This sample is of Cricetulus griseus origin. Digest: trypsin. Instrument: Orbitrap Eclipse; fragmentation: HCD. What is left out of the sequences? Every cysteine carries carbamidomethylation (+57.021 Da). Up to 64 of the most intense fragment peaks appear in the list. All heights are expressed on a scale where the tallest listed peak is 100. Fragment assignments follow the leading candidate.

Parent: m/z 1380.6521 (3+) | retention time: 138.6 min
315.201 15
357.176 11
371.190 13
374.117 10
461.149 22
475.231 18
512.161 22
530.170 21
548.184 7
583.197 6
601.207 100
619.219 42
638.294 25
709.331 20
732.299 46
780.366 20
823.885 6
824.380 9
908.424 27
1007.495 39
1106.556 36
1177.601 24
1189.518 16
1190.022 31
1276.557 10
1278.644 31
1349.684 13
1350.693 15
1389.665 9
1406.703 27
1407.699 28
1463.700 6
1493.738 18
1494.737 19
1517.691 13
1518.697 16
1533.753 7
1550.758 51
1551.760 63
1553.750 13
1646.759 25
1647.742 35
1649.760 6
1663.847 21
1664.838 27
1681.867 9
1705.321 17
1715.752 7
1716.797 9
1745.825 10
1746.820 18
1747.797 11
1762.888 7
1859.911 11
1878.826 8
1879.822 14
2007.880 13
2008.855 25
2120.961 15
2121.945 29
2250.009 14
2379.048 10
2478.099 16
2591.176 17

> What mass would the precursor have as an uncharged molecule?
Neutral mass: 4138.934 Da; formula: (m/z − 1.00728) × 3.

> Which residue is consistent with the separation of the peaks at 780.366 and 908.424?
The spacing comes out at 128.058. That corresponds to glutamine (Q), residue mass 128.059.

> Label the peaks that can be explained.
315.201	y3
357.176	internal QEV
371.190	internal ELQ
374.117	b3
461.149	b4
475.231	y4
530.170	b5-H2O
548.184	b5
601.207	b6-H2O
619.219	b6
638.294	y5
709.331	y6
732.299	b7
780.366	y7
908.424	y8
1007.495	y9
1106.556	y10
1177.601	y11
1189.518	b20(2+)
1190.022	b20(2+) iso1
1278.644	y12
1349.684	y13
1350.693	y13 iso1
1389.665	y14-NH3
1406.703	y14
1407.699	y14 iso1
1493.738	y15
1494.737	y15 iso1
1517.691	b28(2+)
1550.758	y16
1551.760	y16 iso1
1663.847	y17
1664.838	y17 iso1
1715.752	b15

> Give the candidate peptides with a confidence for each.
- [Acetyl]-SEDSSALPWSINRDDYELQEVIGSGATAVVQAAYCAPK (99%)

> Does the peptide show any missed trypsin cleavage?
1, C-terminal to R13.